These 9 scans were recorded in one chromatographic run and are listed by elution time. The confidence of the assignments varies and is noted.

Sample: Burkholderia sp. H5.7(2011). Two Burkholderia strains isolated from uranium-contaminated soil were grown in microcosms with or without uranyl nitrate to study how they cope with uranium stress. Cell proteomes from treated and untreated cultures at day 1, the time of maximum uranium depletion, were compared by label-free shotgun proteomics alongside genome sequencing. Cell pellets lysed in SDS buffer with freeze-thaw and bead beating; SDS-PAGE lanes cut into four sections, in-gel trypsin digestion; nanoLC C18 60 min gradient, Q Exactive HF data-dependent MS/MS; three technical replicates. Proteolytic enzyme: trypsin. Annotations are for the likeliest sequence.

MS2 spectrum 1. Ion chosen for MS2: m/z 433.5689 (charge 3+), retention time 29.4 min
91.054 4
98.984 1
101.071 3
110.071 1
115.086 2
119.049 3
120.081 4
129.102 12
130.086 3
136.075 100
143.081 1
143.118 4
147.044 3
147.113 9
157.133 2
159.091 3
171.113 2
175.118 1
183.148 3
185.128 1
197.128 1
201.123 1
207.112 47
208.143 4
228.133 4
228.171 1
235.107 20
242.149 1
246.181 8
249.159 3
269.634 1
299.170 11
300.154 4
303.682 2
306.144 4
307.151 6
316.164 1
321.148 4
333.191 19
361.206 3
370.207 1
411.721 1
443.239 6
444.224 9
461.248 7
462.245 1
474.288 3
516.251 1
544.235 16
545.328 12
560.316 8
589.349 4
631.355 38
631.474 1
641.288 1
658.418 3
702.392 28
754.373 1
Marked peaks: 544.235 b5, 129.102 y1-H2O, 545.328 y5, 147.113 y1, 246.181 y2, 321.148 b6++, 130.086 y1-NH3, 474.288 y4, 361.206 y3, 658.418 y6, 754.373 b7, 641.288 b6, 228.171 y2-H2O
Match: DD[+57.0215]KGAPIALDVK
Match confidence: very weak, 15%
Also possible: D[+57.0215]DKGAPIALDVK (very weak, 10%); [+57.0215]-DDKGAPIALDVK (very weak, 10%)
Too few site-determining ions to place the modification firmly.

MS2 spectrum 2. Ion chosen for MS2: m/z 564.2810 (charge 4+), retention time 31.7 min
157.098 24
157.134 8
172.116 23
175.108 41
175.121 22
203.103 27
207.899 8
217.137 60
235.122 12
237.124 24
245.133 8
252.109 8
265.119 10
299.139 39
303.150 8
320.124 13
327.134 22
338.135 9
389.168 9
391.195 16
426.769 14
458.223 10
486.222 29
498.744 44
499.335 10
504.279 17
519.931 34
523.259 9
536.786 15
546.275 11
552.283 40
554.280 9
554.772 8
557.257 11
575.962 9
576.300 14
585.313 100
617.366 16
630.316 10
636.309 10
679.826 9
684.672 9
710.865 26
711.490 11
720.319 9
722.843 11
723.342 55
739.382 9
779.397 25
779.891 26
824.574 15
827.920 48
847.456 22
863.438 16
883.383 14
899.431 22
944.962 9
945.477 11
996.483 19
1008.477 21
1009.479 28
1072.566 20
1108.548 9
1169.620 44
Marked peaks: no assignments
Match: no peptide assigned

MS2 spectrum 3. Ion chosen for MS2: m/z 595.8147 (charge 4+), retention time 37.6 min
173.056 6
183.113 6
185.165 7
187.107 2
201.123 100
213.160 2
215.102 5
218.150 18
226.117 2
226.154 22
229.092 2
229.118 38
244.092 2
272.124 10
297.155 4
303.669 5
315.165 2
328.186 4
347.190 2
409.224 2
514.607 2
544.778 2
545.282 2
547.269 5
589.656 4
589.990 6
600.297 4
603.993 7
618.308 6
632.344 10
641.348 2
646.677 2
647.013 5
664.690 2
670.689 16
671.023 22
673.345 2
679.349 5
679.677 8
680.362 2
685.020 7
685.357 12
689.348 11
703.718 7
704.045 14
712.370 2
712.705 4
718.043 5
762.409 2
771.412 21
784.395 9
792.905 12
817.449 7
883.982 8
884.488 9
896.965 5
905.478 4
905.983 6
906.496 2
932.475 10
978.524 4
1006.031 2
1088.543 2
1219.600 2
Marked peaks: 201.123 a2, 229.118 b2, 771.412 y15++, 218.150 y2, 685.357 y20+++ isotope, 689.348 y7, 932.475 y9, 272.124 int. VDG, 185.165 int. LV-CO, 603.993 y17+++, 685.020 y20+++, 817.449 y8, 173.056 int. DG, 618.308 y6, 905.983 y17++ isotope, 718.043 y21+++, 547.269 y5, 215.102 int. VD, 896.965 y17-NH3++, 647.013 y19+++ isotope, 328.186 b3, 905.478 y17++, 600.297 y6-H2O, 297.155 int. KEG-H2O, 646.677 y19+++, 244.092 int. DGA, 315.165 int. KEG, 409.224 y8++, 213.160 int. LV, 226.117 int. GAP, 673.345 y13++, 545.282 y11++ isotope, 762.409 y15-H2O++, 1088.543 y11, 544.778 y11++, 514.607 y15+++, 347.190 y3, 187.107 int. VD-CO
Match: DLVDGAPK[+43.0058]PVKEGVDKAAAEEAK
Match confidence: moderate, 70%

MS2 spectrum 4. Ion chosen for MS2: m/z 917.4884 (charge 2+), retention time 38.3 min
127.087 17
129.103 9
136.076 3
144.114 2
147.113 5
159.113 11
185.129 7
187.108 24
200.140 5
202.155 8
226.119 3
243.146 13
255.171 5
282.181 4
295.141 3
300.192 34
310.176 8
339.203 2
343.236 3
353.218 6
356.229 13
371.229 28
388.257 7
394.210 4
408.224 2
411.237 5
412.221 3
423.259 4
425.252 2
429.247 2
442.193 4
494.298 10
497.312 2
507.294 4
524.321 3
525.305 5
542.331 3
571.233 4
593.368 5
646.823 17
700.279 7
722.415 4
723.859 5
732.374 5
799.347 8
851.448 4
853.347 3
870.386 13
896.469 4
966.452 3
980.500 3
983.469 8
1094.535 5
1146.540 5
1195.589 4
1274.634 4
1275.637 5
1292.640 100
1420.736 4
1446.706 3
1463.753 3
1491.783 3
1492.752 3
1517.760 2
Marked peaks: 1292.640 y11, 300.192 b3, 371.229 b4, 187.108 b2, 646.823 y11++, 243.146 int. AK[+43.0058], 356.229 int. IAK[+43.0058], 159.113 a2, 494.298 y4, 129.103 y1-H2O, 310.176 y2, 700.279 int. PTNEEE, 185.129 int. IA, 353.218 b4-H2O, 525.305 b5-NH3, 723.859 y12-NH3++, 1094.535 y9, 593.368 y5, 1275.637 y11-H2O isotope, 147.113 y1, 732.374 y12++, 1195.589 y10, 1274.634 y11-H2O, 851.448 y7, 442.193 int. PTNE, 282.181 b3-H2O, 571.233 int. PTNEE, 423.259 y3, 722.415 y6, 980.500 y8, 542.331 b5, 343.236 a4, 1463.753 y12, 524.321 b5-H2O, 136.076 immonium Y, 1446.706 y12-NH3, 1517.760 y13-NH3
Match: SVIAK[+43.0058]PTNEEEVALYK
Match confidence: strong, 90%

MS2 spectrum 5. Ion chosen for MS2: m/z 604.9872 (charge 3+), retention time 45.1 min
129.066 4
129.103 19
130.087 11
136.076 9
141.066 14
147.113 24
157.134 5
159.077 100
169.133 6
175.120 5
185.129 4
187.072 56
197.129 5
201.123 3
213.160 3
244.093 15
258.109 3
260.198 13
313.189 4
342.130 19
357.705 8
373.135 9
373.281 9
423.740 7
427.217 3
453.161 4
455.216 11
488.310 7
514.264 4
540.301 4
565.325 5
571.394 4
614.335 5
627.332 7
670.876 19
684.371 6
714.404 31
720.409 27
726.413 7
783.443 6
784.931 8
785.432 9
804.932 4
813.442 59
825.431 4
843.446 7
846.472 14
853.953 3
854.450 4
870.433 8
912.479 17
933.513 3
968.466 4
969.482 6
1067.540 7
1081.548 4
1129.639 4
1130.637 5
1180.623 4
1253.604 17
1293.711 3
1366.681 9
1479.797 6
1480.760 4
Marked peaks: 159.077 a2, 813.442 y14++, 187.072 b2, 714.404 y6, 720.409 y12++, 147.113 y1, 129.103 y1-H2O, 670.876 y11++, 342.130 int. PED, 244.093 b3, 260.198 y2, 455.216 int. EVEP, 130.087 y1-NH3, 373.281 y3, 785.432 y13++ isotope, 373.135 b4, 870.433 b8, 357.705 y6++, 784.931 y13++, 843.446 y7, 488.310 y4, 614.335 y10++, 825.431 y7-H2O, 804.932 y14-NH3++, 514.264 int. REVE, 129.066 int. AG, 258.109 int. AGE, 213.160 int. VL
Match: DAGEVLREVEPEDLIK with an M+1 precursor
Match confidence: very strong, 99%

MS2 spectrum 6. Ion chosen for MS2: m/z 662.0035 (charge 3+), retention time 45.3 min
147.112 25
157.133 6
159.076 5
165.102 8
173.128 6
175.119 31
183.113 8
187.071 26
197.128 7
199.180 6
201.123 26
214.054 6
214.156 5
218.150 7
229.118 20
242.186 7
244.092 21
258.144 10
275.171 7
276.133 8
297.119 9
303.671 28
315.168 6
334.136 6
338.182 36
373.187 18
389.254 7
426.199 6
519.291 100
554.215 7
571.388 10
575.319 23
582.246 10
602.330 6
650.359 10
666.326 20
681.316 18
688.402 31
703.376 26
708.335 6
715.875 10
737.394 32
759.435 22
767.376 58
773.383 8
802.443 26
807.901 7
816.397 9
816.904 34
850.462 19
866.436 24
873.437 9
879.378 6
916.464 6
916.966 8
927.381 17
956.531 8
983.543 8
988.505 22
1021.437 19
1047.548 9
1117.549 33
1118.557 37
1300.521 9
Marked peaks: 519.291 y4, 767.376 y6, 1118.557 b11 isotope, 1117.549 b11, 688.402 b6, 802.443 y7-CH4SO, 703.376 y6-CH4SO, 147.112 y1, 866.436 y7, 575.319 b5, 759.435 b7, 988.505 b10, 244.092 int. ADG, 666.326 y5, 373.187 int. PFQ, 258.144 y2-NH3, 275.171 y2, 242.186 b2, 389.254 b3, 602.330 y5-CH4SO, 334.136 int. FDA
Match: KLFDALADGGEVTM[+15.9949]PFQK with an M+1 precursor
Match confidence: very strong, 99%

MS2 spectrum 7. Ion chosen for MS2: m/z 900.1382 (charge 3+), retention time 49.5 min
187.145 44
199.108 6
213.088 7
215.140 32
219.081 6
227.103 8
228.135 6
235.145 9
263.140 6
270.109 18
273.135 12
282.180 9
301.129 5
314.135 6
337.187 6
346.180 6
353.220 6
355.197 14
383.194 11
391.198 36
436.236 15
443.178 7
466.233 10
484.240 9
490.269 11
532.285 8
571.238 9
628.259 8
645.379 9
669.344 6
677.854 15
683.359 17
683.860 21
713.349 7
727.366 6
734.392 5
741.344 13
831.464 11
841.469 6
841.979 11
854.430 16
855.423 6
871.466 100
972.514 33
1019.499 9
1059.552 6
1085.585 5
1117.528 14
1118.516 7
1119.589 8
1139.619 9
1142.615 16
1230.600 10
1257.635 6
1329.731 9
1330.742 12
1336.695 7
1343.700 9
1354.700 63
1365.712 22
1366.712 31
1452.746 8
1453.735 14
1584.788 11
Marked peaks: 1354.700 y13, 391.198 b3, 677.854 y13++, 1117.528 b10, 490.269 b4, 1230.600 b11, 571.238 int. PTDEQ, 1343.700 b12, 645.379 y6, 235.145 a2, 532.285 y5, 628.259 int. PTDEQG, 1336.695 y13-H2O, 443.178 int. PTDE, 314.135 int. PTD, 263.140 b2, 669.344 y13-NH3++, 1257.635 y12, 734.392 y14++
Match: YVQVPTDEQGLLPEGLTPDLTQGAR with an M+1 precursor
Match confidence: strong, 90%

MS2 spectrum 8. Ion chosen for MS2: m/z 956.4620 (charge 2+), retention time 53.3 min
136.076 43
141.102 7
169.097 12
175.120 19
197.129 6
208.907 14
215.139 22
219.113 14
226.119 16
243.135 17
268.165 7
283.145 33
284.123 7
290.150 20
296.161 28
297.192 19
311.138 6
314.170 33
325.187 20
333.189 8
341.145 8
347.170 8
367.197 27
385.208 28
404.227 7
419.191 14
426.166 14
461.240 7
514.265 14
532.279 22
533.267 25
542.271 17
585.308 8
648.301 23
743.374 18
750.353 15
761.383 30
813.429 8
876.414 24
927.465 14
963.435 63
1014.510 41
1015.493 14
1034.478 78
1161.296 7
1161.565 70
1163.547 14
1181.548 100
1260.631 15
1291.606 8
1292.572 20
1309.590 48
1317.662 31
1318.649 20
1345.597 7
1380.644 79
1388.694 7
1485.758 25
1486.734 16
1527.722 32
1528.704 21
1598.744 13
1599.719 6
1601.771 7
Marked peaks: no assignments
Match: none found

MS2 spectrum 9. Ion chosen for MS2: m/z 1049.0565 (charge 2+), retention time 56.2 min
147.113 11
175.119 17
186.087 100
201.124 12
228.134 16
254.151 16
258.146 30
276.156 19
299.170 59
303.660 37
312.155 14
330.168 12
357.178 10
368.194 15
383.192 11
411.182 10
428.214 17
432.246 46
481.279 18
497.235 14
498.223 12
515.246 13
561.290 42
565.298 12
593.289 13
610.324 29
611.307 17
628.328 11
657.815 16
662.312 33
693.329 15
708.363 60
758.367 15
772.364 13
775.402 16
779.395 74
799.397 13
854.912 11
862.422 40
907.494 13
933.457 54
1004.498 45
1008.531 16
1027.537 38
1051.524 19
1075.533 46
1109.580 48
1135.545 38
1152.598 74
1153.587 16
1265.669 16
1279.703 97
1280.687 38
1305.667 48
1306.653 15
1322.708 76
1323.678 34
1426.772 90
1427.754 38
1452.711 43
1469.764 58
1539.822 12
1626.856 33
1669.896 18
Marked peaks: 186.087 b2, 1322.708 y12, 779.395 y7, 1152.598 y10, 708.363 y6, 299.170 b3, 1469.764 y13, 933.457 y8-NH3, 1305.667 y12-NH3, 432.246 y4, 1452.711 y13-NH3, 561.290 y5, 1135.545 y10-NH3, 258.146 y2-H2O, 610.324 b6-H2O, 1051.524 y9, 276.156 y2, 1669.896 y15, 611.307 b6-NH3, 428.214 b4, 775.402 b7, 228.134 int. NL, 1265.669 y11, 758.367 b7-NH3, 312.155 int. LES-H2O, 497.235 b5-H2O, 515.246 b5, 498.223 b5-NH3, 201.124 int. SL, 330.168 int. LES, 628.328 b6, 147.113 y1, 411.182 b4-NH3, 357.178 int. NLE
Match: ANLESLFGLTTK[+43.0058]AFEGVEK
Match confidence: very weak, 35%